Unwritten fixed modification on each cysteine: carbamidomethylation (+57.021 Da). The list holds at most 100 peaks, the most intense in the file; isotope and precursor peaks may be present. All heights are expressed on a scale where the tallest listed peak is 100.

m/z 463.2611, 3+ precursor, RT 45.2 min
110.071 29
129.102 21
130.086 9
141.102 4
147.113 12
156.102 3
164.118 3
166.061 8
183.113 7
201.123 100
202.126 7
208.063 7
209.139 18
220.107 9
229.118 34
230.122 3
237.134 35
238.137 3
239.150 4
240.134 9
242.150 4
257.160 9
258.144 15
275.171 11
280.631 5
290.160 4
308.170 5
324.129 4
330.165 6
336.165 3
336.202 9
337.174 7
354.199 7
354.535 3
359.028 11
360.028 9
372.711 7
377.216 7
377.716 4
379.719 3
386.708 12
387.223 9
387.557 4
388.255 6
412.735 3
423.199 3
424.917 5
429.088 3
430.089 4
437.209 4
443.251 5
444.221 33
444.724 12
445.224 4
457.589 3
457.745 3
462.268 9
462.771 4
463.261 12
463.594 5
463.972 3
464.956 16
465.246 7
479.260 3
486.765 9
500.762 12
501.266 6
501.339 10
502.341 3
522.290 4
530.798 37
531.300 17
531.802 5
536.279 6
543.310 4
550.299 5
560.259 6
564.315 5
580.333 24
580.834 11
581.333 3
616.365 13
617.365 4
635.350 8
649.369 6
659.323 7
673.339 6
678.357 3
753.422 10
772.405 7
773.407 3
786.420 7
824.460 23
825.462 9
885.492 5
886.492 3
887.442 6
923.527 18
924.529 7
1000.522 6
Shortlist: {"N(+0.98)LVHVAHDLIQK": "99%"}
PTMs: deamidation on N1 | Calculated mass: 1386.7619 Da | Error: -0.3 ppm | Matched intensity: 76% | Protein match: Protein FAM118B (FAM118B, Q9BPY3) | Organism: Homo sapiens | Residues the ladder does not order: none
Ions assigned: y1 = 147.113, y2 = 275.171, y3 = 388.255, y4 = 501.339, y5 = 616.365, y6 = 753.422, y6^2 = 377.216, y7 = 824.460, y7^2 = 412.735, y8 = 923.527, y9^2 = 530.798, y9^3 = 354.199, y10^2 = 580.333, y10^3 = 387.223, y11^3 = 424.917, b2 = 229.118, b4 = 465.246, b5 = 564.315, b6 = 635.350, b7 = 772.405, b7^2 = 386.708, b8 = 887.442, b8^2 = 444.221, b9 = 1000.522, b9^2 = 500.762, y1-H2O = 129.102, y1-NH3 = 130.086, y2-H2O = 257.160, y2-NH3 = 258.144, y9-NH3^2 = 522.290, a2 = 201.123, parent-NH3^3 = 457.589, parent^3 = 463.261, int. VH-CO = 209.139, int. VH = 237.134, int. IQ = 242.150, int. HVA = 308.170, int. AHD = 324.129, int. VHV = 336.202, int. VAHD = 423.199, int. HDLI = 479.260, imm(H) = 110.071, a2 M+1 = 202.126, b2 M+1 = 230.122, int. VH M+1 = 238.137, y9^3 M+1 = 354.535, y6^2 M+1 = 377.716, y10^3 M+1 = 387.557, b8^2 M+1 = 444.724, b8^2 M+2 = 445.224, parent^3 M+1 = 463.594, b9^2 M+1 = 501.266, y4 M+1 = 502.341, y9^2 M+1 = 531.300, y9^2 M+2 = 531.802, y10^2 M+1 = 580.834, y10^2 M+2 = 581.333, y5 M+1 = 617.365, b7 M+1 = 773.407, y7 M+1 = 825.462, y8 M+1 = 924.529

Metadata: Sample species: Homo sapiens. Protease for the digest: trypsin. The data were collected using HCD fragmentation.